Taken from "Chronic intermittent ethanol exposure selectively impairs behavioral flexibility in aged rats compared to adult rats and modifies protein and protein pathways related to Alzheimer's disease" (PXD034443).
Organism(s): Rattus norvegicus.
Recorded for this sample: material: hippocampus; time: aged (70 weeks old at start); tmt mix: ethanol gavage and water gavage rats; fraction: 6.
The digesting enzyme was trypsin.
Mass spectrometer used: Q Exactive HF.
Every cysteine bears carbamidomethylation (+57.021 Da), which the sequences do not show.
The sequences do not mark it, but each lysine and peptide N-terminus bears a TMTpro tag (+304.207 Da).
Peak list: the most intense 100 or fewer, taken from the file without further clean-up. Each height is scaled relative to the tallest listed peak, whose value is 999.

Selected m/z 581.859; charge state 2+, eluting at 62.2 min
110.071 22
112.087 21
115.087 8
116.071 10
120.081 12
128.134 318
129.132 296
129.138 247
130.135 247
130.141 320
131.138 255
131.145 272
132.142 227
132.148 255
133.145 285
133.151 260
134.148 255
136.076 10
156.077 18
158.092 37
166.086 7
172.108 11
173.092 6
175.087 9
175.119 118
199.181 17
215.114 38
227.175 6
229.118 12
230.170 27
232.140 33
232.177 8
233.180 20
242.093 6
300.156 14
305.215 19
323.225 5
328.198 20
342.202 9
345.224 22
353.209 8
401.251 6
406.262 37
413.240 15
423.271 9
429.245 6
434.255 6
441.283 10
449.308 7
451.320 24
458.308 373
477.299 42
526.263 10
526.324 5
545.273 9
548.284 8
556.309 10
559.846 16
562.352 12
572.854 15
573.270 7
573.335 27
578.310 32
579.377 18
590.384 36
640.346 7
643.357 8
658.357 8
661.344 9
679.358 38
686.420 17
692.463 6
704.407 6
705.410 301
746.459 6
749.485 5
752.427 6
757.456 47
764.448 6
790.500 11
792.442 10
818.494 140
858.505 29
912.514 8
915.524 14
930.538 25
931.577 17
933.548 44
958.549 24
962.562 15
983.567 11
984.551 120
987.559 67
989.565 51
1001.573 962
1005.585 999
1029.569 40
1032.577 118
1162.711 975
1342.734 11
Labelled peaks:
- prec, 1162.711
- y4, 458.308
- reporter ion, 130.141
- reporter ion, 128.134
- b4, 705.410
- reporter ion, 129.132
- reporter ion, 133.145
- reporter ion, 131.145
- reporter ion, 133.151
- reporter ion, 132.148
- reporter ion, 131.138
- reporter ion, 134.148
- reporter ion, 129.138
- reporter ion, 130.135
- reporter ion, 132.142
- b5, 818.494
- y1, 175.119
- y7, 757.456
- b2, 477.299
- y2-NH3, 215.114
- b1, 406.262
- y1-NH3, 158.092
- b3, 590.384
- y2, 232.140
- y5, 573.335
- y3, 345.224
- immonium R-NH3, 112.087
- y3-NH3, 328.198
- intact tag, 305.215
- b6, 931.577
- y6, 686.420
- internal AIDL, 413.240
- prec-H2O²⁺, 572.854
- internal AID, 300.156
- a5, 790.500
- y5-NH3, 556.309
- y4-NH3, 441.283
- internal IDL, 342.202
- a2, 449.308
Candidates, best first:
* TAIDLIGR [medium]
* TALDLLGR [very low]
These differ only by I and L, which have the same mass.